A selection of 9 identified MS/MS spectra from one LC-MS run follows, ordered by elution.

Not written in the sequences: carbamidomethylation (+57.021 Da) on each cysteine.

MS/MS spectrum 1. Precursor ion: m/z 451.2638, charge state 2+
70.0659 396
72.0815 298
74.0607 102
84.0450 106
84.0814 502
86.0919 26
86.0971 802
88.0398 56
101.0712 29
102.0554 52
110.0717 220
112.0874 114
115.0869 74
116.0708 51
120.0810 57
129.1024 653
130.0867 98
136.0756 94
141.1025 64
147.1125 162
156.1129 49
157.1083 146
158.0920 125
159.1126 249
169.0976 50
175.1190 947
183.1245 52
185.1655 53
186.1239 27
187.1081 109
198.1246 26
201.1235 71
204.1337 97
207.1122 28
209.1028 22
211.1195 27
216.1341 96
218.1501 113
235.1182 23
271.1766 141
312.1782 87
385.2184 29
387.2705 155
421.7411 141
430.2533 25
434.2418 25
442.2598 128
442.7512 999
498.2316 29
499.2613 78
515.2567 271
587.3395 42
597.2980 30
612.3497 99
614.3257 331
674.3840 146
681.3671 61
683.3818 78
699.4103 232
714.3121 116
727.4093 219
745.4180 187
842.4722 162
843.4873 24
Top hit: RASAEVIR
Assignment confidence: 0.99
PTMs: none
Calculated monoisotopic mass: 900.5141 Da
Error: -1.2 ppm
Bonds covered: 5 of 7
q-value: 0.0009
Protein match: Transcription elongation factor GreA (greA, A0ABX6EJR4)
Residues: 75-82
Peak identities: 175.12 [y1] | 387.27 [y3] | 674.38 [y6] | 745.42 [y7] | 515.26 [b5] | 614.33 [b6] | 727.41 [b7] | 157.11 [y1-H2O] | 158.09 [y1-NH3] | 271.18 [y2-NH3] | 211.12 [b2-NH3] | 498.23 [b5-NH3] | 597.30 [b6-NH3] | 699.41 [a7] | 442.26 [precursor-H2O 2+] | 442.75 [precursor-NH3 2+] | 72.08 [imm. V] | 84.05 [imm. E-H2O] | 86.10 [imm. L/I] | 102.06 [imm. E] | 112.09 [imm. R-NH3]

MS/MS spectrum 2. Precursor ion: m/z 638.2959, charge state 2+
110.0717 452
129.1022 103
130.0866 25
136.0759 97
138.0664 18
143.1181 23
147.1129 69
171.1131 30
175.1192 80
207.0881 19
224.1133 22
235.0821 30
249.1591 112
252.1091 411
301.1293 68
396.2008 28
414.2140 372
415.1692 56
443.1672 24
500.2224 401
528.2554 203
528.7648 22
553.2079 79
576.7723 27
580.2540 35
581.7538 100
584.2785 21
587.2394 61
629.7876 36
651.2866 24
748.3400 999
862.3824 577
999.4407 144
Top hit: IYHNPACGTSR
Assignment confidence: 0.99
PTMs: only the fixed ones
Calculated monoisotopic mass: 1274.5826 Da
Error: -4.2 ppm
Bonds covered: 7 of 10
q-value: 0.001
Peak identities: 175.12 [y1] | 580.25 [y5] | 651.29 [y6] | 748.34 [y7] | 862.38 [y8] | 999.44 [y9] | 500.22 [y9 2+] | 581.75 [y10 2+] | 414.21 [b3] | 528.26 [b4] | 396.20 [b3-H2O] | 249.16 [a2] | 629.79 [precursor-NH3 2+] | 224.11 [int(HN-CO)] | 252.11 [int(HN)] | 301.13 [int(YH)] | 415.17 [int(YHN)] | 443.17 [int(NPAC)] | 110.07 [imm. H] | 136.08 [imm. Y]

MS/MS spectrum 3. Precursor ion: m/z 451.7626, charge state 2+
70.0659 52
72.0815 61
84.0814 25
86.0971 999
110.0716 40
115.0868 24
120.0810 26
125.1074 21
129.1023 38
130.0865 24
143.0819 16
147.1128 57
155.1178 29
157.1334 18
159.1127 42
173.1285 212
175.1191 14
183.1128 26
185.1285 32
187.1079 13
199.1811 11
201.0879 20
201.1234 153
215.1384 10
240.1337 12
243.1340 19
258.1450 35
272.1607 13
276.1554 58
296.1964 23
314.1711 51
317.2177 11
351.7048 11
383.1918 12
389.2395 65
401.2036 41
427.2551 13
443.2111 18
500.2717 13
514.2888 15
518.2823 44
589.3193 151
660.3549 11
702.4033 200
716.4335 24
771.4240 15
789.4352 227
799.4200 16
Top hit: LSLAEIEK
Assignment confidence: 0.99
PTMs: none
Calculated monoisotopic mass: 901.5120 Da
Error: -1.6 ppm
Bonds covered: 7 of 7
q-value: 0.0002
Protein match: Dihydrolipoyllysine-residue succinyltransferase component of 2-oxoglutarate dehydrogenase complex (odhB, A0ABX6EHD8)
Residues: 318-325
Peak identities: 147.11 [y1] | 276.16 [y2] | 389.24 [y3] | 518.28 [y4] | 589.32 [y5] | 702.40 [y6] | 351.70 [y6 2+] | 789.44 [y7] | 201.12 [b2] | 514.29 [b5] | 129.10 [y1-H2O] | 130.09 [y1-NH3] | 258.15 [y2-H2O] | 500.27 [y4-H2O] | 771.42 [y7-H2O] | 183.11 [b2-H2O] | 296.20 [b3-H2O] | 173.13 [a2] | 157.13 [int(LA-CO)] | 185.13 [int(LA)] | 201.09 [int(AE)] | 215.14 [int(EI-CO)] | 243.13 [int(EI)] | 272.16 [int(SLA)] | 314.17 [int(LAE)] | 401.20 [int(SLAE)] | 427.26 [int(LAEI)] | 443.21 [int(AEIE)] | 84.08 [imm. K-NH3] | 86.10 [imm. L/I]

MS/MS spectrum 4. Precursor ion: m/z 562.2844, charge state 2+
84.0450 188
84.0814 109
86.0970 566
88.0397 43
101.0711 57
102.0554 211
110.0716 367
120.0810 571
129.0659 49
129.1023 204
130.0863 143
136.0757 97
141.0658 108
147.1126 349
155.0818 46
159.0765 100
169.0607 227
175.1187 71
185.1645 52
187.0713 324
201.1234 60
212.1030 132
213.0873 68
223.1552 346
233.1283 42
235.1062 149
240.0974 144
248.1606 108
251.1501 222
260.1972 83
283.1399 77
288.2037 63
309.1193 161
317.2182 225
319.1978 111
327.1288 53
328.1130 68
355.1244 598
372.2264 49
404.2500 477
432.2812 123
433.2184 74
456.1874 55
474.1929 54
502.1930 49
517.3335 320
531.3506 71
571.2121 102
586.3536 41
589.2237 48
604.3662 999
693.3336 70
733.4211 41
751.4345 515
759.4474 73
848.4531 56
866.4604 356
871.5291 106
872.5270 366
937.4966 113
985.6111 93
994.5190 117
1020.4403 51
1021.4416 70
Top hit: EGADFSLSGLK
Assignment confidence: 0.99
PTMs: none
Calculated monoisotopic mass: 1122.5557 Da
Error: -1.3 ppm
Bonds covered: 10 of 10
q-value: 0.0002
Peak identities: 147.11 [y1] | 260.20 [y2] | 317.22 [y3] | 404.25 [y4] | 517.33 [y5] | 604.37 [y6] | 751.43 [y7] | 866.46 [y8] | 937.50 [y9] | 994.52 [y10] | 187.07 [b2] | 129.10 [y1-H2O] | 130.09 [y1-NH3] | 586.35 [y6-H2O] | 733.42 [y7-H2O] | 848.45 [y8-H2O] | 169.06 [b2-H2O] | 240.10 [b3-H2O] | 355.12 [b4-H2O] | 502.19 [b5-H2O] | 589.22 [b6-H2O] | 102.06 [a1] | 159.08 [a2] | 101.07 [int(GA-CO)] | 129.07 [int(GA)] | 201.12 [int(SL)] | 235.11 [int(FS)] | 84.05 [imm. E-H2O] | 84.08 [imm. K-NH3] | 86.10 [imm. L/I] | 88.04 [imm. D] | 120.08 [imm. F]

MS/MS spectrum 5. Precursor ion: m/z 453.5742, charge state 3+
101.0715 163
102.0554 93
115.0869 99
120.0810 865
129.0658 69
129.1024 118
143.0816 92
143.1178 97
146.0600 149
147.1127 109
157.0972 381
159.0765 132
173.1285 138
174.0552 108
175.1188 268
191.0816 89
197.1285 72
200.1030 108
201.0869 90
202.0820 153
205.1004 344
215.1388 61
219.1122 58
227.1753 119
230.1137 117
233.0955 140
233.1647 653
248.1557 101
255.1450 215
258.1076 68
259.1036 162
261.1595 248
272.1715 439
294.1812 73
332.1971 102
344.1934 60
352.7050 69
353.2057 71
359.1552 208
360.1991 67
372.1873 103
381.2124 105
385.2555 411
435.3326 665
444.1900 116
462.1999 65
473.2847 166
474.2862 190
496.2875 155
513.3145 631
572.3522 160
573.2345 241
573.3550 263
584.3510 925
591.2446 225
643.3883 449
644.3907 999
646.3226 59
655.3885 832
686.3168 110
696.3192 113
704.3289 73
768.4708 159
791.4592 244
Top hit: TMTGAEIAAQLPR
Assignment confidence: 0.99
PTMs: none
Calculated monoisotopic mass: 1357.7024 Da
Error: -1.2 ppm
Bonds covered: 9 of 12
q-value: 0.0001
Protein match: DUF4214 domain-containing protein (EHO51_00090, A0A3G8M069)
Residues: 2197-2209
Peak identities: 175.12 [y1] | 272.17 [y2] | 385.26 [y3] | 513.31 [y4] | 584.35 [y5] | 655.39 [y6] | 768.47 [y7] | 233.10 [b2] | 462.20 [b5] | 591.24 [b6] | 704.33 [b7] | 255.15 [y2-NH3] | 496.29 [y4-NH3] | 444.19 [b5-H2O] | 573.23 [b6-H2O] | 686.32 [b7-H2O] | 205.10 [a2] | 230.11 [int(TGA)] | 258.11 [int(GAE)] | 359.16 [int(TGAE)] | 101.07 [imm. Q] | 102.06 [imm. E]
Likely interfering peptide: LFAVLNAR (2+, m/z 452.27): 261.16 [b2] | 332.20 [b3] | 360.20 [y3] | 473.28 [y4] | 572.35 [y5] | 643.39 [y6]

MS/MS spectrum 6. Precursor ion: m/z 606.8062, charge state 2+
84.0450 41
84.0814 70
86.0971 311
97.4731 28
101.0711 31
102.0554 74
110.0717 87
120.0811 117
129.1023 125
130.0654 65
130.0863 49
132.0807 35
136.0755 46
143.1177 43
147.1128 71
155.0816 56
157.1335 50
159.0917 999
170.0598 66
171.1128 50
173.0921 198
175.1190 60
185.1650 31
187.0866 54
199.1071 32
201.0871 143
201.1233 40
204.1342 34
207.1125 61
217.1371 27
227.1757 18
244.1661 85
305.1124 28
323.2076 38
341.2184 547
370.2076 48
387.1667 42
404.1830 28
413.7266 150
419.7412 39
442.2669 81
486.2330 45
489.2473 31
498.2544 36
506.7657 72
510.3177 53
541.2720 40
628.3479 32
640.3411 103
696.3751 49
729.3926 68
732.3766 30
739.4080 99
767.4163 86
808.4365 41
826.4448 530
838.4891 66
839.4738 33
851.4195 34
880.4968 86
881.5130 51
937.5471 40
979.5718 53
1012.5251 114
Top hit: AEWPTWTPPK
Assignment confidence: 0.99
PTMs: none
Calculated monoisotopic mass: 1211.5975 Da
Error: +0.3 ppm
Bonds covered: 8 of 9
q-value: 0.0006
Peak identities: 147.11 [y1] | 244.17 [y2] | 341.22 [y3] | 442.27 [y4] | 628.35 [y5] | 729.39 [y6] | 826.44 [y7] | 413.73 [y7 2+] | 1012.53 [y8] | 506.77 [y8 2+] | 201.09 [b2] | 387.17 [b3] | 129.10 [y1-H2O] | 130.09 [y1-NH3] | 323.21 [y3-H2O] | 808.44 [y7-H2O] | 498.25 [y8-NH3 2+] | 173.09 [a2] | 171.11 [int(PT-CO)] | 199.11 [int(PT)] | 486.23 [int(PTWT)] | 84.05 [imm. E-H2O] | 84.08 [imm. K-NH3] | 102.06 [imm. E] | 159.09 [imm. W]
Likely interfering peptide: RAPDTVVVVLAADHVVR (3+, m/z 606.35): 175.12 [y1] | 510.32 [y4] | 541.27 [b5] | 640.34 [b6] | 696.38 [y6] | 739.41 [b7] | 767.42 [y7] | 880.50 [y8] | 937.55 [b9] | 979.57 [y9]

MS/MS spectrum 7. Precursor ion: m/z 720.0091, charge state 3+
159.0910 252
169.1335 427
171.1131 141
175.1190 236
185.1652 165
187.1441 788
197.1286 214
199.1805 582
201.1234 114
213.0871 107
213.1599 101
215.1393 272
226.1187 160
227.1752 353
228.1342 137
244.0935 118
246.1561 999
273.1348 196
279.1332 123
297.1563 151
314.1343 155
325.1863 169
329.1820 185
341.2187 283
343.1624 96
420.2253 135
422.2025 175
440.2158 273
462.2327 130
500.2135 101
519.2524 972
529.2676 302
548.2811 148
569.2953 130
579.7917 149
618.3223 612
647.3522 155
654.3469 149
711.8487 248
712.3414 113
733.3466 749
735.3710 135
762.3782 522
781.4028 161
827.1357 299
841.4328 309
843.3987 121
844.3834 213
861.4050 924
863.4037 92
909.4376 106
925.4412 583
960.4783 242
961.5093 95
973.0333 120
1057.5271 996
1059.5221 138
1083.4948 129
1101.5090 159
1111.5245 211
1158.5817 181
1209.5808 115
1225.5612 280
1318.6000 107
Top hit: LLNPDTWCTPVQDVGTDAR
Assignment confidence: 0.99
PTMs: only the fixed ones
Calculated monoisotopic mass: 2157.0161 Da
Error: -4.9 ppm
Bonds covered: 14 of 18
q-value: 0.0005
Peak identities: 175.12 [y1] | 246.16 [y2] | 462.23 [y4] | 519.25 [y5] | 618.32 [y6] | 733.35 [y7] | 861.41 [y8] | 960.48 [y9] | 1057.53 [y10] | 529.27 [y10 2+] | 1158.58 [y11] | 579.79 [y11 2+] | 1318.60 [y12] | 227.18 [b2] | 341.22 [b3] | 654.35 [b6] | 1101.51 [b9] | 843.40 [y8-H2O] | 844.38 [y8-NH3] | 422.20 [y8-H2O 2+] | 1083.49 [b9-H2O] | 199.18 [a2] | 169.13 [int(PV-CO)] | 197.13 [int(PV)] | 213.09 [int(PD)] | 228.13 [int(LN)] | 244.09 [int(QD)] | 314.13 [int(PDT)] | 325.19 [int(LNP)] | 343.16 [int(VQD)] | 440.22 [int(LNPD)] | 500.21 [int(PDTW)] | 159.09 [imm. W]

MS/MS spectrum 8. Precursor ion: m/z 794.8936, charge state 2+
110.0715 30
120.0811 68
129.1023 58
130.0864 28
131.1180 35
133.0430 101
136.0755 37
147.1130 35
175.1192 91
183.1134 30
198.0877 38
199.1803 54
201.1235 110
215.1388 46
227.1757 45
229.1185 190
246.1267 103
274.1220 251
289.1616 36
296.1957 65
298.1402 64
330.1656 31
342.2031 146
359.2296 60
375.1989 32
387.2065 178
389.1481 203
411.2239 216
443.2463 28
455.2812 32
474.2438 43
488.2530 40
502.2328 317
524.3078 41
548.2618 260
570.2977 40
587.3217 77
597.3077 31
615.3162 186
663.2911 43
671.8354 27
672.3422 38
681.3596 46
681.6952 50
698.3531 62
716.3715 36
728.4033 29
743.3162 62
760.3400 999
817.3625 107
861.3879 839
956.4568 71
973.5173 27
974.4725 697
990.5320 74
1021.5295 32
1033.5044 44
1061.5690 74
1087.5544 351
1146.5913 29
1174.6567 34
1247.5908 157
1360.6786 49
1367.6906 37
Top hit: IDLCLLTPDMQNR
Assignment confidence: 0.99
PTMs: only the fixed ones
Calculated monoisotopic mass: 1587.7749 Da
Error: -1.4 ppm
Bonds covered: 10 of 12
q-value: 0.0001
Peak identities: 175.12 [y1] | 289.16 [y2] | 548.26 [y4] | 663.29 [y5] | 760.34 [y6] | 861.39 [y7] | 974.47 [y8] | 1087.55 [y9] | 1247.59 [y10] | 1360.68 [y11] | 229.12 [b2] | 342.20 [b3] | 502.23 [b4] | 615.32 [b5] | 728.40 [b6] | 743.32 [y6-NH3] | 956.46 [y8-H2O] | 671.84 [y11-H2O 2+] | 597.31 [b5-H2O] | 201.12 [a2] | 587.32 [a5] | 199.18 [int(LL-CO)] | 215.14 [int(LT)] | 227.18 [int(LL)] | 246.13 [int(LC-CO)] | 274.12 [int(LC)] | 387.21 [int(LCL)] | 389.15 [int(DLC)] | 488.25 [int(CLLT)] | 133.04 [imm. C(cam)] | 672.34 [y11-H2O 2+ 13C]

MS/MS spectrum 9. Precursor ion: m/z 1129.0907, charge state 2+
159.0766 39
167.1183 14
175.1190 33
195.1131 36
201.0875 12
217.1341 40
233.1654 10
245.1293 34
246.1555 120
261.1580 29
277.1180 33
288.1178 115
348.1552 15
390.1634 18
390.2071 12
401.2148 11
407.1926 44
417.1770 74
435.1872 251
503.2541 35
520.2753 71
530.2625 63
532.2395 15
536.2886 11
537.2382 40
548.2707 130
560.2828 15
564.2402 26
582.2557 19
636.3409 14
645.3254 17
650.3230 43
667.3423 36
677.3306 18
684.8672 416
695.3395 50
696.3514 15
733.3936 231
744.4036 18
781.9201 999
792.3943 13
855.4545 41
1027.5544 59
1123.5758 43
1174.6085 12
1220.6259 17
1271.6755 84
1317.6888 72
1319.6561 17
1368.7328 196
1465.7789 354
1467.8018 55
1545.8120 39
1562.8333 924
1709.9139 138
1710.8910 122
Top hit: SAEFIFPPPPFPSVAIAQDAR
Assignment confidence: 0.90
PTMs: none
Calculated monoisotopic mass: 2256.1579 Da
Error: +4.0 ppm
Bonds covered: 13 of 20
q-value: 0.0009
Protein match: Fumarylacetoacetate hydrolase family protein (F7D13_10195, A0ABX6EII2)
Residues: 2-22
Peak identities: 175.12 [y1] | 246.16 [y2] | 560.28 [y5] | 744.40 [y7] | 1027.55 [y10] | 1271.68 [y12] | 636.34 [y12 2+] | 1368.73 [y13] | 684.87 [y13 2+] | 1465.78 [y14] | 733.39 [y14 2+] | 1562.83 [y15] | 781.92 [y15 2+] | 1709.91 [y16] | 855.45 [y16 2+] | 159.08 [b2] | 288.12 [b3] | 435.19 [b4] | 548.27 [b5] | 695.34 [b6] | 792.39 [b7] | 1545.81 [y15-NH3] | 417.18 [b4-H2O] | 530.26 [b5-H2O] | 677.33 [b6-H2O] | 407.19 [a4] | 520.28 [a5] | 667.34 [a6] | 167.12 [int(PP-CO)] | 195.11 [int(PP)] | 201.09 [int(AE)] | 217.13 [int(FP-CO)] | 233.17 [int(FI-CO)] | 245.13 [int(FP)] | 261.16 [int(FI)] | 277.12 [int(EF)] | 348.16 [int(AEF)] | 536.29 [int(PPPPF)]

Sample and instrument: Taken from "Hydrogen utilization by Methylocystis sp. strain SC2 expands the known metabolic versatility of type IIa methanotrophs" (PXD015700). The sample analysed here came from Methylocystis hydrogenophila. Proteins were digested with trypsin. MS used: Q Exactive.